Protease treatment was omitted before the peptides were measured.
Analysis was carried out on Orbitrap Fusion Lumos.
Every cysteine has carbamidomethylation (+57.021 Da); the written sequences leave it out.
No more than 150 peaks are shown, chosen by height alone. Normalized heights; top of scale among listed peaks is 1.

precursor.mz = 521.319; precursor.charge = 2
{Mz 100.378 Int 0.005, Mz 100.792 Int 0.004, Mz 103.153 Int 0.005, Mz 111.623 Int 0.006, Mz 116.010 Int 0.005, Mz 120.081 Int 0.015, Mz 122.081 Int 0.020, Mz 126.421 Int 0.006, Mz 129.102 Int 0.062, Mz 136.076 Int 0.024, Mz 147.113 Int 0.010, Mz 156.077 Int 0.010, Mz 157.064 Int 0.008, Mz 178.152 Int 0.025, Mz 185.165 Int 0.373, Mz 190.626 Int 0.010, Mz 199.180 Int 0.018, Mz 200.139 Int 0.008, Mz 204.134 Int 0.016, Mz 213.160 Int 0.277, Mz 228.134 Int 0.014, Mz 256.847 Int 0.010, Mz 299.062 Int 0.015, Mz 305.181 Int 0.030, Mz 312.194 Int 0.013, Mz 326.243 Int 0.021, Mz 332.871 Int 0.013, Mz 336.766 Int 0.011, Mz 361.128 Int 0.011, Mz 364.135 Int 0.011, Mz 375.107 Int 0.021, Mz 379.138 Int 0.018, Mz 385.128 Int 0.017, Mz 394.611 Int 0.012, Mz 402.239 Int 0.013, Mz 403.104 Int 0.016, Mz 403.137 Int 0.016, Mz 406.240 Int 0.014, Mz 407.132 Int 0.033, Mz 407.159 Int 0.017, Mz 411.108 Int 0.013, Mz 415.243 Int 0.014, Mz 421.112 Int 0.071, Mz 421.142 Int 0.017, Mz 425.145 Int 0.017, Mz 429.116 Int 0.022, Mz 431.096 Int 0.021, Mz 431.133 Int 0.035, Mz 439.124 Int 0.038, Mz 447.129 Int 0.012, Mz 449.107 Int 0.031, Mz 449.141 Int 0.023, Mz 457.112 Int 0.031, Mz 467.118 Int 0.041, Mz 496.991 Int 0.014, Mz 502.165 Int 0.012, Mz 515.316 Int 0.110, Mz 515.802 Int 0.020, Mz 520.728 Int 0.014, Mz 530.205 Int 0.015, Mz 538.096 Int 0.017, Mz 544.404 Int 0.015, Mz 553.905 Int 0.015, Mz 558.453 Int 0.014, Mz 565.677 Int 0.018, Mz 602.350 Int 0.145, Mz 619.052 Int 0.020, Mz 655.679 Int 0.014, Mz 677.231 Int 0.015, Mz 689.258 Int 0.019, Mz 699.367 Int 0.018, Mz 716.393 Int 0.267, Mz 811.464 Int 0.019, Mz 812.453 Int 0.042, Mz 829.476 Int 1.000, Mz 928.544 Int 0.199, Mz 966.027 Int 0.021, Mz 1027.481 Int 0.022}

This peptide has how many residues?
The peptide is 10 residues long.

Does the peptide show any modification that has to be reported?
None to report.

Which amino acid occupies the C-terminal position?
Lysine (K).

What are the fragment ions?
147.11: y1
204.13: y2
305.18: y3
515.32: y5
602.35: y6
716.39: y7
829.48: y8
415.24: y8^2
928.54: y9
213.16: b2
326.24: b3
129.10: y1-H2O
699.37: y7-NH3
811.46: y8-H2O
812.45: y8-NH3
406.24: y8-H2O^2
185.17: a2
200.14: internal LN-CO
228.13: internal LN
312.19: internal PLT

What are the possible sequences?
IVLNSPLTGK [99%]

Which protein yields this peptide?
Protein Aster-C (GRAMD1C, Q8IYS0), residues 386 to 395.

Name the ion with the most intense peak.
At m/z 829.476: y8, corresponding to the last 8 residues (LNSPLTGK), charge 1+.

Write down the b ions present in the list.
b2 and b3.

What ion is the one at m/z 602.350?
m/z 602.350 is labelled y6, which refers to the last 6 residues (SPLTGK), charge 1+.